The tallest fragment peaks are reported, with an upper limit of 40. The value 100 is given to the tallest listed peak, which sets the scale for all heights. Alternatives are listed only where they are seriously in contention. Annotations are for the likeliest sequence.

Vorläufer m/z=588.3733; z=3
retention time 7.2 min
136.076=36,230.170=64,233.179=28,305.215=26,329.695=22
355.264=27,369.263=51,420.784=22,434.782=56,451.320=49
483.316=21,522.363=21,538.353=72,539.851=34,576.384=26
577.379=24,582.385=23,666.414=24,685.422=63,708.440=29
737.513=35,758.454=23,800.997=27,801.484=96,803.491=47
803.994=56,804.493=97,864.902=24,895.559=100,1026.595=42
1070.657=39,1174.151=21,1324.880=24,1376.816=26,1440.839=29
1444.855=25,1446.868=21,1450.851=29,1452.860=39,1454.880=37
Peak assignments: tag ion at 305.215; b1++ at 369.263; b2++ at 434.782; y1 at 451.320; y2 at 538.353; b4++ at 539.851; y3 at 685.422; b1 at 737.513; y5 at 895.559; y6 at 1026.595
Peptide candidates:
- [TMTpro]-K[TMTpro]MPLFSK[TMTpro] (prob. 99%)
Mods: a TMTpro tag on the N-terminus, a TMTpro tag on K1 and a TMTpro tag on K7
Chemical formula: C64[13C]21H142N12[15N]6O18S
Mass error: -0.9 ppm
Share of listed intensity explained: 34%
Bond coverage: 5 of 6
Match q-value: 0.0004
Species: Homo sapiens
Observed mass: 1762.098 Da
Order not shown by the fragments: P3-L4

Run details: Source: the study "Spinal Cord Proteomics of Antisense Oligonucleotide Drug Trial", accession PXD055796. The sample material stems from Homo sapiens. Experimental condition: run type: fraction series; material: spinal cord tissue; extract: high-pH reversed-phase peptide fraction; fraction: 60. enzyme=trypsin. The mass spectrometer used was Orbitrap Astral, with HCD as the fragmentation method.